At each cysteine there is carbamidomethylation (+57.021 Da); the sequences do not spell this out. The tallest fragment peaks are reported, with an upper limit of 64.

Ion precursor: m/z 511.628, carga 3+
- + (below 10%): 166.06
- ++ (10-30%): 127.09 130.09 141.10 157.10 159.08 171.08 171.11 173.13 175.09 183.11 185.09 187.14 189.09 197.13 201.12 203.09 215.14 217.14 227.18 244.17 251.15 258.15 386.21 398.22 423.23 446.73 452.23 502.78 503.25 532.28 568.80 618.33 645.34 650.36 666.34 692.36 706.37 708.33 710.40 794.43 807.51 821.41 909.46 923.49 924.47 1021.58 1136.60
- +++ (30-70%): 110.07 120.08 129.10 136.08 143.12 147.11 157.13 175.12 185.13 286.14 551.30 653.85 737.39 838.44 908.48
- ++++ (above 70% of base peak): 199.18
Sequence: IIAVDINKDKFEK
Posterior probability: 0.99
Calculated mass: 1531.8610 Da; Matched intensity: 38%; Source protein: Alcohol dehydrogenase 6 (class V) (ADH6, A0ABI0P400); Position in protein: 221-233; Organism: Bos taurus; Stretches of unproven order: D9-K10, F11-E12
Peak labels:
  199.18 a2
  653.85 y11++
  129.10 y1-H2O
  147.11 y1
  120.08 F immonium
  908.48 y7
  286.14 internal AVD
  227.18 b2
  1136.60 y9
  568.80 y9++
  710.40 y12++
  618.33 y10++
  794.43 y6
  130.09 y1-NH3
  666.34 y5
  502.78 y8-NH3++
  258.15 y2-H2O
  423.23 y3
  645.34 y11-NH3++
  1021.58 y8

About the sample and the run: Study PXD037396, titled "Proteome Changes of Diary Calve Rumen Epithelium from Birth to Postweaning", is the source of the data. organism=Bos taurus. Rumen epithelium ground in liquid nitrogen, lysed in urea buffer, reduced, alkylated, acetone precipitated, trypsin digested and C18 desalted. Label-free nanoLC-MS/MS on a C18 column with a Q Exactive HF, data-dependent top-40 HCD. Conditions of this sample: strain: Holstein; material: rumen epithelium. Peptides were generated by digestion with trypsin. The measurements used Q Exactive HF as the mass spectrometer and HCD for fragmentation.